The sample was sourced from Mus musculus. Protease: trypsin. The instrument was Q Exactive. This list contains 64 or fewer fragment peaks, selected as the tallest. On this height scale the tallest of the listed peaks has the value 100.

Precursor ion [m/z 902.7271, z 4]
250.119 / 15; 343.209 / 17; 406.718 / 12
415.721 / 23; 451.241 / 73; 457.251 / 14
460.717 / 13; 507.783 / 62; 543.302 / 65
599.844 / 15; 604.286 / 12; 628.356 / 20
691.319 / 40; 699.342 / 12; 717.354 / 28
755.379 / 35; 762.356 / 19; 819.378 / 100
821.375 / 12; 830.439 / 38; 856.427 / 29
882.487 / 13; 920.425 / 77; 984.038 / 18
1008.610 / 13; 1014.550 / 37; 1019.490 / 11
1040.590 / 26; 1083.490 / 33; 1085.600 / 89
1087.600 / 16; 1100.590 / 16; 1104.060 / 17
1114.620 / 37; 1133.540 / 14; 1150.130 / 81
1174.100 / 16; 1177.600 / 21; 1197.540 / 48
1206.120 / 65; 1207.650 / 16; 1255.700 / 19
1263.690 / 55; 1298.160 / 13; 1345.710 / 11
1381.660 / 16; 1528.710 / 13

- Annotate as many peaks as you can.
  343.209 = y3, 457.251 = y4, 604.286 = y5, 691.319 = y6, 762.356 = y7, 819.378 = y8, 920.425 = y9, 460.717 = y9 2+, 1083.490 = y10, 1197.540 = y11, 1381.660 = y13, 1528.710 = y14, 717.354 = b7, 830.439 = b8, 415.721 = b8 2+, 451.241 = b9 2+, 1014.550 = b10, 507.783 = b10 2+, 1085.600 = b11, 543.302 = b11 2+, 599.844 = b12 2+, 1255.700 = b13, 628.356 = b13 2+, 984.038 = b20 2+, 1040.590 = b21 2+, 755.379 = y8-CH4SO, 856.427 = y9-CH4SO, 1019.490 = y10-CH4SO, 1133.540 = y11-CH4SO, 699.342 = b7-H2O, 406.718 = b8-H2O 2+

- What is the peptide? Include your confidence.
  RTDVTGSIALAIGFSVAIGHLFAINYTGASM[+15.9949]NPAR
Confidence: 0.99

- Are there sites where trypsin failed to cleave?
  Yes, 1: after R1.